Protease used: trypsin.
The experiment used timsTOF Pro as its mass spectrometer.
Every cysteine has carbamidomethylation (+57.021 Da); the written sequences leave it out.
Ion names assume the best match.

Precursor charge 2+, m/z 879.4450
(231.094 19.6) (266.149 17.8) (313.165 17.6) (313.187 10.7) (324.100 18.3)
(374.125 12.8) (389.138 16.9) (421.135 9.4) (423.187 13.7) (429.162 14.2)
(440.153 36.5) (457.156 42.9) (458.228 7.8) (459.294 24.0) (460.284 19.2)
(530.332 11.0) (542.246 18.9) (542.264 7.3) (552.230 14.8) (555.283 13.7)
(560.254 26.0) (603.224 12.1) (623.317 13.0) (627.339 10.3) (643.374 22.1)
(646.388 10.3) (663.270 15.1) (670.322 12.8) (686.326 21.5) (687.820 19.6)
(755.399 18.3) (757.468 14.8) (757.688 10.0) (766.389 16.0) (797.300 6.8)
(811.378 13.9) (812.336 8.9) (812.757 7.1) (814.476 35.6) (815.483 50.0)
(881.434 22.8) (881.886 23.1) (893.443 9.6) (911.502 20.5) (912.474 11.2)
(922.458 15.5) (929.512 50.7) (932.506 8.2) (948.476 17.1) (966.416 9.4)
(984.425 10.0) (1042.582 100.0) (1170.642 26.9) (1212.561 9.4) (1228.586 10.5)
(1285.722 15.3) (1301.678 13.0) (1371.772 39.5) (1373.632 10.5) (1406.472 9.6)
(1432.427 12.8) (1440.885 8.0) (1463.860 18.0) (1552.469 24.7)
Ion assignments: 459.294 y4, 530.332 y5, 757.468 y7, 814.476 y8, 929.512 y9, 1042.582 y10, 1170.642 y11, 1228.586 b11, 627.339 y6-NH3, 911.502 y9-H2O, 912.474 y9-NH3, 457.156 b4-H2O, 811.378 b7-H2O, 984.425 b9-NH3, 231.094 a2, 313.187 internal AQI, 458.228 internal ESIQ
Proposed peptides:
#1 EEESIQLDGLNAAQIK - 90%
Modified residues: none | Monoisotopic mass: 1756.8843 Da | Precursor mass error: -5.0 ppm | Bond coverage: 7 of 15 | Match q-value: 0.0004 | Neutral mass: 1756.875 Da | Order not shown by the fragments: E1-I5, L10-N11, A13-K16